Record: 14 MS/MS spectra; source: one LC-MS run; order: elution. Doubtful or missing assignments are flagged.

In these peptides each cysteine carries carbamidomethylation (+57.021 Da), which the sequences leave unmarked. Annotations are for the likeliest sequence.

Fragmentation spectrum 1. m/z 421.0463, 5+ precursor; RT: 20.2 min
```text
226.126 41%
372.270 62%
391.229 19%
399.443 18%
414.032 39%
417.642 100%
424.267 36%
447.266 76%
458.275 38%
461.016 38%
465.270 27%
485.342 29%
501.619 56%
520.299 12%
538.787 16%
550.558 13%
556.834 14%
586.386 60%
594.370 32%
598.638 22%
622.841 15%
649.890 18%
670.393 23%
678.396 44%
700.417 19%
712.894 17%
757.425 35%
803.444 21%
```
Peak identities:
485.342	y4
586.386	y5 +T
803.444	y7 +GC
670.393	y12²⁺
447.266	y12³⁺
501.619	y13³⁺ +Y
649.890	b11²⁺
678.396	b12²⁺ +G
417.642	prec-NH3⁵⁺
424.267	internal GRPL
Rank 1: DKLNKYGRPLLGCTIKPK, probability 90%
Intensity explained: 49% | Bonds covered: 6 of 17 | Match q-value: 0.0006 | Precursor neutral mass: 2100.195 Da

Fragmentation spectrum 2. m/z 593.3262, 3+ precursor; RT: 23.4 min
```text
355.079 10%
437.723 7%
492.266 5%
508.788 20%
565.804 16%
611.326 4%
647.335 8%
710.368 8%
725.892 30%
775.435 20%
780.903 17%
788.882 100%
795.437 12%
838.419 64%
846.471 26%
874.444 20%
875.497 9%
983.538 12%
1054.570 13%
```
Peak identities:
775.435	y7
846.471	y8 +A
983.538	y9 +H
492.266	y9²⁺
1054.570	y10 +A
725.892	y14²⁺
611.326	b6
795.437	b8 +IA
780.903	y15-H2O²⁺
Rank 1: KAQPDAIAHASAEIISR, probability 90%
Intensity explained: 35% | Bonds covered: 6 of 16 | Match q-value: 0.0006 | Precursor neutral mass: 1776.957 Da

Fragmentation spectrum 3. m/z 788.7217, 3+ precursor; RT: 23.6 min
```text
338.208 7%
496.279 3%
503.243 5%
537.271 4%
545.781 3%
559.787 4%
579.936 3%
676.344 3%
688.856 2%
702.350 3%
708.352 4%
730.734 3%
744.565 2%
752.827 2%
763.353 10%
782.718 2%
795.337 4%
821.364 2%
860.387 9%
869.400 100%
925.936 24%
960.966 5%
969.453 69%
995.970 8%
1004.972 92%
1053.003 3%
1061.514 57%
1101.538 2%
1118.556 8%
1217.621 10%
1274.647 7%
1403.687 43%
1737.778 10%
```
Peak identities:
795.337	y7
763.353	y13²⁺
1737.778	y15 +PD
869.400	y15²⁺
925.936	y16²⁺ +L
969.453	y17²⁺ +S
1004.972	y18²⁺ +A
1061.514	y19²⁺ +L
860.387	y15-H2O²⁺
995.970	y18-H2O²⁺
1053.003	y19-NH3²⁺
338.208	b3-H2O
496.279	b5-H2O
782.718	prec-H2O³⁺
Rank 1: ELLASLPDESKRTEEEESSSK, probability 90%
Intensity explained: 78% | Bonds covered: 7 of 20 | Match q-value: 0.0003 | Precursor neutral mass: 2363.143 Da

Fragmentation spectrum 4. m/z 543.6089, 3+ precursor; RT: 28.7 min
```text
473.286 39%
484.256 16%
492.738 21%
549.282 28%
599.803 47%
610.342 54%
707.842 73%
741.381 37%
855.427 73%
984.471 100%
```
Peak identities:
473.286	y4
610.342	y5 +H
741.381	y6 +M
855.427	y7 +N
984.471	y8 +E
492.738	y8²⁺
549.282	y9²⁺ +L
599.803	y10²⁺ +T
707.842	y12²⁺ +SE
Rank 1: TLSETLENMHALNR, probability 99%
Intensity explained: 97% | Bonds covered: 8 of 13 | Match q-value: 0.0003 | Precursor neutral mass: 1627.805 Da

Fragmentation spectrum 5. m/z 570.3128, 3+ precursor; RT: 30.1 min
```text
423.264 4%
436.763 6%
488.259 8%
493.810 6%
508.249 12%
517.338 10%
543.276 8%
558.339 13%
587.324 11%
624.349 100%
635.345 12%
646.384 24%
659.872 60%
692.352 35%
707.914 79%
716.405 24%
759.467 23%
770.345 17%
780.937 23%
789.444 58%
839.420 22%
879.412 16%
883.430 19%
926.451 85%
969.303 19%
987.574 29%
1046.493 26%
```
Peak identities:
517.338	y4
646.384	y5 +E
759.467	y6 +L
987.574	y8 +DI
558.339	y9²⁺ +K
707.914	y12²⁺ +GLE
789.444	y13²⁺ +Y
780.937	y13-NH3²⁺
Rank 1: MYGLEKDILEEKLK, probability 99%
Intensity explained: 34% | Bonds covered: 7 of 13 | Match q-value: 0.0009 | Precursor neutral mass: 1707.917 Da

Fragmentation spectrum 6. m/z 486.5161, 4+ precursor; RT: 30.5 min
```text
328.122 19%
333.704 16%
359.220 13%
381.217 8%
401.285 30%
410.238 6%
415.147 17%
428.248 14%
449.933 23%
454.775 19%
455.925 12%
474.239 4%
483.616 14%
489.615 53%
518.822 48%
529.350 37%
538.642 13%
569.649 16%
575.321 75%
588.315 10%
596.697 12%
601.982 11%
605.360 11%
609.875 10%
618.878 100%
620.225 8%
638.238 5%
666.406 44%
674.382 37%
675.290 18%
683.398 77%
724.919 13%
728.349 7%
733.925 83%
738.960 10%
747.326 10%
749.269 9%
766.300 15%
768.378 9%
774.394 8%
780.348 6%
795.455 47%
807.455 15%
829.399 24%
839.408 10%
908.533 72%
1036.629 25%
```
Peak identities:
401.285	y3 +LLR
529.350	y4 +Q
666.406	y5 +H
333.704	y5²⁺
795.455	y6 +E
908.533	y7 +L
454.775	y7²⁺
1036.629	y8 +K
518.822	y8²⁺
618.878	y10²⁺ +SL
683.398	y11²⁺ +E
455.925	y11³⁺
733.925	y12²⁺ +T
489.615	y12³⁺
807.455	y13²⁺ +F
538.642	y13³⁺
609.875	y10-H2O²⁺
674.382	y11-H2O²⁺
724.919	y12-H2O²⁺
Rank 1: SNQFTESLKLEHQLLR, probability 99%
Intensity explained: 66% | Bonds covered: 10 of 15 | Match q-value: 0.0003 | Precursor neutral mass: 1942.035 Da

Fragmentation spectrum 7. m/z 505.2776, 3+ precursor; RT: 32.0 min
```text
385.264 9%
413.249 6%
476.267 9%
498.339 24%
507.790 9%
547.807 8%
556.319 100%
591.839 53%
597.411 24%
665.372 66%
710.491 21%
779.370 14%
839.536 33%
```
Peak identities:
507.790	y9²⁺
556.319	y10²⁺ +P
591.839	y11²⁺ +A
665.372	y12²⁺ +F
476.267	y13³⁺ +P
547.807	y10-NH3²⁺
Rank 1: SPFAPALAEALRDR, probability 90%
Intensity explained: 65% | Bonds covered: 5 of 13 | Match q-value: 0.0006 | Protein: SUPPRESSOR-OF-WHITE-APRICOT/SURP RNA-binding domain containing protein 1 (SWAP1, O49570) | Precursor neutral mass: 1512.811 Da

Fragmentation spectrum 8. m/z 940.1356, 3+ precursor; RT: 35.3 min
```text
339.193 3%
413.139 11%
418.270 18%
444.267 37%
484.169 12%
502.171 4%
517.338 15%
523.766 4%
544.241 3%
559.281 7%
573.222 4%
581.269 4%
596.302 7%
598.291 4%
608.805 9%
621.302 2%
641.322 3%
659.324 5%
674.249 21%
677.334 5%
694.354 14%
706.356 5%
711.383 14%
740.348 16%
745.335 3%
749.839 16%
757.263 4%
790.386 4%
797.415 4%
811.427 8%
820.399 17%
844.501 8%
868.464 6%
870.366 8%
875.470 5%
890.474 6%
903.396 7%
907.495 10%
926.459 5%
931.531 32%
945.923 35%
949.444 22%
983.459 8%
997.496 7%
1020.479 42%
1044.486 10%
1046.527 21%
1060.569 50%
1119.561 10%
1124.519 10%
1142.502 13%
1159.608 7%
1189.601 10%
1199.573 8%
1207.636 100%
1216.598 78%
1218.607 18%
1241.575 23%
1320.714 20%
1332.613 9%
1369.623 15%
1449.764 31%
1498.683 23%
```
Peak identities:
418.270	y4
517.338	y5 +V
844.501	y8 +NNV
931.531	y9 +S
1060.569	y10 +E
1207.636	y11 +F
1320.714	y12 +I
1449.764	y13 +E
502.171	b5
573.222	b6 +A
1142.502	b12
1241.575	b13 +V
1369.623	b14 +Q
1498.683	b15 +E
749.839	b15²⁺
413.139	b4-H2O
484.169	b5-H2O
757.263	b8-H2O
Rank 1: EEDGAADSKPAAVQEIFESNNVVALSK, probability 90%
Intensity explained: 43% | Bonds covered: 12 of 26 | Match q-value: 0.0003 | Precursor neutral mass: 2817.385 Da

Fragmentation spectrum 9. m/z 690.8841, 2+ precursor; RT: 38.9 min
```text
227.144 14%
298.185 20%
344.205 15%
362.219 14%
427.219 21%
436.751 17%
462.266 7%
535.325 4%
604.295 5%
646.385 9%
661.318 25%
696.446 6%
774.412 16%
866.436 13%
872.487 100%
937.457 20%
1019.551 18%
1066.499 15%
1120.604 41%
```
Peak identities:
462.266	y4
646.385	y6 +AI
872.487	y8 +PE
436.751	y8²⁺
1019.551	y9 +F
1120.604	y10 +T
Rank 1: LFTFPEAISISR, probability 90%
Intensity explained: 51% | Bonds covered: 5 of 11 | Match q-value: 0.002 | Precursor neutral mass: 1379.754 Da

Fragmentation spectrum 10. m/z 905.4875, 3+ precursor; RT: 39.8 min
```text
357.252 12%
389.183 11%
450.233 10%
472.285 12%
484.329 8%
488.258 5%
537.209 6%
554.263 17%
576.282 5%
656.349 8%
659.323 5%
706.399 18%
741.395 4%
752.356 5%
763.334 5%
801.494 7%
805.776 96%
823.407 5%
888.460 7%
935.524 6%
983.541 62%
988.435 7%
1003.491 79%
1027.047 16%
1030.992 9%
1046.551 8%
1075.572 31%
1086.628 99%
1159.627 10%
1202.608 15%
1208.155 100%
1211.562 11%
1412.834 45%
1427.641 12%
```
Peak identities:
357.252	y3 +PIK
801.494	y7
1086.628	y10 +PST
1412.834	y13 +PTK
983.541	y18²⁺
1027.047	y19²⁺ +S
1075.572	y20²⁺ +P
1159.627	y22²⁺ +PA
1208.155	y23²⁺ +P
805.776	y23³⁺
450.233	internal PPAPS
554.263	internal PPPFD
Rank 1: (+42.01)-SVAPPAPSPPPFDPTKPSTPISFPIK, probability 90%
Intensity explained: 67% | Bonds covered: 9 of 25 | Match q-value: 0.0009 | Precursor neutral mass: 2713.441 Da

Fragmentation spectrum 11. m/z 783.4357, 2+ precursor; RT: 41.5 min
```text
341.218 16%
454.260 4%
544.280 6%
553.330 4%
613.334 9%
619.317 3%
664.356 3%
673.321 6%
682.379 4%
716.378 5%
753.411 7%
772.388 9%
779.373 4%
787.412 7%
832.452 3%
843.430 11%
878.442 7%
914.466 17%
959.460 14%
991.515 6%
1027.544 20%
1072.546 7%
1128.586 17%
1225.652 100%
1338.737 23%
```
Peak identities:
544.280	y4
673.321	y5 +E
772.388	y6 +V
843.430	y7 +A
914.466	y8 +A
1027.544	y9 +L
1128.586	y10 +T
1225.652	y11 +P
613.334	y11²⁺
1338.737	y12 +L
341.218	b3 +NIL
Rank 1: NILPTLAAVEAYYK, probability 99%
Intensity explained: 75% | Bonds covered: 9 of 13 | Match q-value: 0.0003 | Precursor neutral mass: 1564.857 Da

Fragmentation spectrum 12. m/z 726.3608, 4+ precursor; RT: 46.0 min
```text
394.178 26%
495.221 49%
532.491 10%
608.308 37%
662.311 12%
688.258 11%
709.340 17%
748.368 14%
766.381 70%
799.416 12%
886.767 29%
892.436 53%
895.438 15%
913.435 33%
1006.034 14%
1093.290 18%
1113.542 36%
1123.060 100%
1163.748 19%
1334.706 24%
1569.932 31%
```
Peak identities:
394.178	y3 +SCK
495.221	y4 +T
608.308	y5 +I
766.381	y7 +GT
913.435	y8 +F
1113.542	y10 +AE
1123.060	y19²⁺
892.436	y23³⁺
895.438	b15²⁺
748.368	y7-H2O
1006.034	y17-H2O²⁺
Rank 1: NLDDTVTDEKLRELFAEFGTITSCK, probability 90%
Intensity explained: 71% | Bonds covered: 8 of 24 | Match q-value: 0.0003 | Precursor neutral mass: 2901.414 Da

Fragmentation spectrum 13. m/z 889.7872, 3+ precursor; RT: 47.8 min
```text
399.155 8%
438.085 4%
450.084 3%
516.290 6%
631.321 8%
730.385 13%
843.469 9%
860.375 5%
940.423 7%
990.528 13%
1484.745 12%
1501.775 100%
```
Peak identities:
516.290	y4
631.321	y5 +D
730.385	y6 +V
843.469	y7 +L
990.528	y8 +F
1501.775	y13
940.423	b9
1484.745	y13-NH3
399.155	internal PADD
Rank 1: SM(+15.99)SYADGLVLIPADDLFLVDNVQR, probability 90%
Intensity explained: 93% | Bonds covered: 7 of 23 | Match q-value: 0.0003 | Precursor neutral mass: 2666.340 Da

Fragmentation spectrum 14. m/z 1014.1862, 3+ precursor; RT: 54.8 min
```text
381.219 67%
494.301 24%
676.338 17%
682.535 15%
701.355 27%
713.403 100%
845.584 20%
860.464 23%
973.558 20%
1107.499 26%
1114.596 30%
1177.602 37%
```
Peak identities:
713.403	y7
860.464	y8 +F
973.558	y9 +L
1177.602	y11 +GM(+15.99)
381.219	b4
494.301	b5 +L
701.355	internal PFLLDD
Rank 1: (-17.03)-QVVALCQAPFLLDDPNVGM(+15.99)LFPADAIAR, probability 60% / other, probability 40%
Precursor neutral mass: 3039.537 Da

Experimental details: Source organism: Arabidopsis thaliana. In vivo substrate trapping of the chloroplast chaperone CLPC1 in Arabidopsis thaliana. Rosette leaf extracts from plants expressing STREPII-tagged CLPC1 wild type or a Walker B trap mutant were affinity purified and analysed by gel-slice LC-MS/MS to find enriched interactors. Sample conditions: material: rosette leaf, StrepTactin affinity eluate. Protease for the digest: trypsin. Instrument of acquisition: Q Exactive.